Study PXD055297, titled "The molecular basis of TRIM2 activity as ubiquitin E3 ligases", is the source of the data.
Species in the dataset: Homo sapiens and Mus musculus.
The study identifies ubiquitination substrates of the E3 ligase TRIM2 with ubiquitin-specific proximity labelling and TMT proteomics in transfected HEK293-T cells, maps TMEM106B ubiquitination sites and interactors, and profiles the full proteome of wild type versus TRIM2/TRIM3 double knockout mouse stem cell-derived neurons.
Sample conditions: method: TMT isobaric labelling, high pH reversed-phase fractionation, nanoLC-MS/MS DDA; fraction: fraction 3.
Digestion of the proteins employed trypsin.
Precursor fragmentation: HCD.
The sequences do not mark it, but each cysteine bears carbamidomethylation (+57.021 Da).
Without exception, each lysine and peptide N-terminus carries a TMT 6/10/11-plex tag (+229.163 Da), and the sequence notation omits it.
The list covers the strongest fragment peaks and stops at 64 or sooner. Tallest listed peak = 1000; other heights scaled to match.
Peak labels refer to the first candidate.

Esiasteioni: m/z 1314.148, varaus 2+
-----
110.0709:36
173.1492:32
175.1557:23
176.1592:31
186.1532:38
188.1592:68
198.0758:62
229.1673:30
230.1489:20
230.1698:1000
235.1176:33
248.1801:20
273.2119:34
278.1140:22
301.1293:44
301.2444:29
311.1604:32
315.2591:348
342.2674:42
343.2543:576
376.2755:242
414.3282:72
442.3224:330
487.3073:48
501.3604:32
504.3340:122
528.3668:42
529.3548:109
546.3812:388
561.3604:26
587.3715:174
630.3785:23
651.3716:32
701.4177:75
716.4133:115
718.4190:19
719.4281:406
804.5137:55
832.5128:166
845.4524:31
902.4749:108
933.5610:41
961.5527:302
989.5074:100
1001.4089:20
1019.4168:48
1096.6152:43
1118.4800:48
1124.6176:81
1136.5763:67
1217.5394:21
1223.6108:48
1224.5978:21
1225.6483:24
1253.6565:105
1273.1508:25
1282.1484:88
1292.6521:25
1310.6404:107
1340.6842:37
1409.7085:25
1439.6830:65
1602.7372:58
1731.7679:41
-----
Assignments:
376.28,y1 +K
504.33,y2 +Q
651.37,y3 +M[Oxidation]
343.25,b1 +I
442.32,b2 +V
529.35,b3 +S
719.43,b4 +W[Trp->Kynurenin]
832.51,b5 +L
961.55,b6 +E
1124.62,b7 +Y
1253.66,b8 +E
1340.68,b9 +S
487.31,y2-17
587.37,y3-64
716.41,y4-64
845.45,y5-64
902.47,y6-64
989.51,y7-64
1136.58,y8-64
1223.61,y9-64
1310.64,y10-64
1439.68,y11-64
1602.74,y12-64
701.42,b4-18
1409.71,b10-18
315.26,a1
414.33,a2
501.36,a3
804.51,a5
933.56,a6
1282.15,p-64^2
278.11,int. SW[Trp->Kynurenin]
230.17,whole tag
Candidates:
#1 IVSW[Trp->Kynurenin]LEYESSFSGEEM[Oxidation]QK	0.90
PTMs: oxidation to kynurenine on W4 and oxidation on M16
Calculated mass: 2626.2878 Da
Share of listed intensity explained: 79%
Bond coverage: 12 of 17
Measured neutral mass: 2626.281 Da